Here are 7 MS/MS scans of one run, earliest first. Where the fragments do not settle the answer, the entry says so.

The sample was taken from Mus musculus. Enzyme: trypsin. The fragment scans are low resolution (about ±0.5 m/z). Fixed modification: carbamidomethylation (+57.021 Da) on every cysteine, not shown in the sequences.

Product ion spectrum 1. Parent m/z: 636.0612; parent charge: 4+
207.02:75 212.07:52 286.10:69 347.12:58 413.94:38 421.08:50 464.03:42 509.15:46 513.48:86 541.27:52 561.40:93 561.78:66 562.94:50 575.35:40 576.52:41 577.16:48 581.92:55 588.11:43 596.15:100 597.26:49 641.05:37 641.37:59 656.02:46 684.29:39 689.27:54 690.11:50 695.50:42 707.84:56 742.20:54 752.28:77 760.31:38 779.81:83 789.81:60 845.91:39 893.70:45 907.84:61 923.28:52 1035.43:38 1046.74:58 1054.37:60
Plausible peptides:
1) ERHPGSFDVVHVKDAN[Deamidated]GNSFATR	85%
2) other	15%
Fragment ions:
y3	347.12
y6	695.50
y7	752.28
y12 2+	641.05
b2	286.10
b3 2+	212.07
b5	577.16
b9 2+	513.48
b22 3+	789.81

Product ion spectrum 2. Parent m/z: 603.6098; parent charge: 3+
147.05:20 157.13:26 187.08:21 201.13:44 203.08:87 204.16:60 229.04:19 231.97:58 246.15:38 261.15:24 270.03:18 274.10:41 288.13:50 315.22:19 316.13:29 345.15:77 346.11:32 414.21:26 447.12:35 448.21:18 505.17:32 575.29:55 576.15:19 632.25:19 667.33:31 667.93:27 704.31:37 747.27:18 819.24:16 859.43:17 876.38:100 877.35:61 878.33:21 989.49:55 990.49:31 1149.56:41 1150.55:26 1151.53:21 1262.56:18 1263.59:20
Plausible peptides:
1) SN[Deamidated]LCALCIGDEKGENK	98%
Fragment ions:
y1	147.05
y2	261.15
y4	447.12
y5	575.29
y6	704.31
y7	819.24
y8	876.38
y9	989.49
y10	1149.56
y11	1262.56
y12 2+	667.33
y13 2+	747.27
b2	203.08
b3	316.13
y8-NH3	859.43
a3	288.13
y11 2+ or a6	632.25
y5 iso1	576.15
y8 iso1	877.35
y9 iso1	990.49
y10 iso1	1150.55

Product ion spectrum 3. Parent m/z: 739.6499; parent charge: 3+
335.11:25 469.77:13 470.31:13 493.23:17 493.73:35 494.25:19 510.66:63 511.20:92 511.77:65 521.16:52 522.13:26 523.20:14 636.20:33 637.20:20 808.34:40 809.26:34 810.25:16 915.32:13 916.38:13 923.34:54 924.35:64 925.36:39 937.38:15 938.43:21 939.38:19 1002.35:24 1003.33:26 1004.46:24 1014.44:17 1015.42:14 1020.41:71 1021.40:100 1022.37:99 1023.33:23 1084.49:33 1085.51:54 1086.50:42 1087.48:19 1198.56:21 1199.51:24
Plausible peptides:
1) FPSLHGDCVALPN[Deamidated]GDDGECR	40%
2) other	60%
Fragment ions:
y2	335.11
y4	521.16
y5	636.20
y7	808.34
y8	923.34
y9	1020.41
y9 2+	510.66
b10	1084.49
y9-H2O	1002.35
y9-NH3	1003.33

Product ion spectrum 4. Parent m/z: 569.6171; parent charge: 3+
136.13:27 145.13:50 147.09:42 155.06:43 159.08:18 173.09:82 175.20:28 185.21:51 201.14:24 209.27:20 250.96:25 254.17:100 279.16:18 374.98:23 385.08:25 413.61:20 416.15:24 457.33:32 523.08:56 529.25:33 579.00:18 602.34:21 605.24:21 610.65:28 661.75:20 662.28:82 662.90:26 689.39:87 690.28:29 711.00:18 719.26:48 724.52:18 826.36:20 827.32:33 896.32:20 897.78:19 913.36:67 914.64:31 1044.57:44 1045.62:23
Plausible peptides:
1) ATVLN[Deamidated]YMSHCIQIR	90%
Fragment ions:
y1	175.20
y3	416.15
y4	529.25
y5	689.39
y6	826.36
y6 2+	413.61
y7	913.36
y7 2+	457.33
y8	1044.57
y8 2+	523.08
y10 2+	662.28
b2	173.09
b4	385.08
y7-NH3	896.32
b2-H2O	155.06
a2	145.13
Y immonium	136.13
y5 iso1	690.28
y8 iso1	1045.62

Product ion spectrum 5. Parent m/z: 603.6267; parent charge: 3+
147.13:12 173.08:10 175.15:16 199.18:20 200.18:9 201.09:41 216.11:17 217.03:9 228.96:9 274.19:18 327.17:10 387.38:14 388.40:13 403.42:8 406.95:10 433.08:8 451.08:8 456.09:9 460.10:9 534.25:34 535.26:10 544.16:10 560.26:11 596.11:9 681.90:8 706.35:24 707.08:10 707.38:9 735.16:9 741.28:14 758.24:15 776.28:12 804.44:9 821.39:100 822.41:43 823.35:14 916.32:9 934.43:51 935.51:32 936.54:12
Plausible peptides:
1) SQSEQDTVLN[Deamidated]GDFIVR	90%
Fragment ions:
y1	175.15
y2	274.19
y3	387.38
y4	534.25
y6	706.35
y7	821.39
y8	934.43
b2	216.11
b5	560.26
b7	776.28
b7-H2O	758.24
y4 iso1	535.26
y7 iso1	822.41
y8 iso1	935.51

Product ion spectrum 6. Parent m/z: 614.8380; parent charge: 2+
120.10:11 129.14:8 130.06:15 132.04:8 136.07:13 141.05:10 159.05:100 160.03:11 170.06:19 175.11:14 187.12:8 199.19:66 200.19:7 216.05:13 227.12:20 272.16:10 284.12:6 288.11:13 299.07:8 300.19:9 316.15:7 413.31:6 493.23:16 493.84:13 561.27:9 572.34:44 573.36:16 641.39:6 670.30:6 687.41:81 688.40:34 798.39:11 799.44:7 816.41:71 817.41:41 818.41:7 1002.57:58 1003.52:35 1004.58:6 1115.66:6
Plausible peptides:
1) LLWEN[Deamidated]GNLLR	80%
2) LLWENGN[Deamidated]LLR	10%
Fragment ions, taking the likeliest candidate:
y1	175.11
y2	288.11
y5	572.34
y6	687.41
y7	816.41
y8	1002.57
y9	1115.66
b2	227.12
b3	413.31
y6-NH3	670.30
y7-H2O	798.39
a2	199.19
W immonium	159.05
y5 iso1	573.36
y6 iso1	688.40
y7 iso1	817.41
y8 iso1	1003.52

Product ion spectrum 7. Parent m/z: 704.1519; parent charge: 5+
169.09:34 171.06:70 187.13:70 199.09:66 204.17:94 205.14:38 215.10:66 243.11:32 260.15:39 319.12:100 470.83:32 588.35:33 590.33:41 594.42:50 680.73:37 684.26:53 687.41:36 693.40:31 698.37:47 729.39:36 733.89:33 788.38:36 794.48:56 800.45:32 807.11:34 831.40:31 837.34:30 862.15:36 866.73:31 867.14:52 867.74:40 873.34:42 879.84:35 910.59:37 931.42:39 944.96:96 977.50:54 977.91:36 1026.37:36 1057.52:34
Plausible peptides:
1) TPAGNFVTLEEGKGDLEEYGHDLLHTVFKN[Deamidated]GK	85%
2) other	15%
Fragment ions:
y2	204.17
y3	319.12
y5	594.42
y6	693.40
y7	794.48
y8	931.42
y24 3+	910.59
y26 3+	977.50
b2	199.09
b6	588.35
b7	687.41
b8	788.38
a2	171.06
b19 2+ or y27 3+	1026.37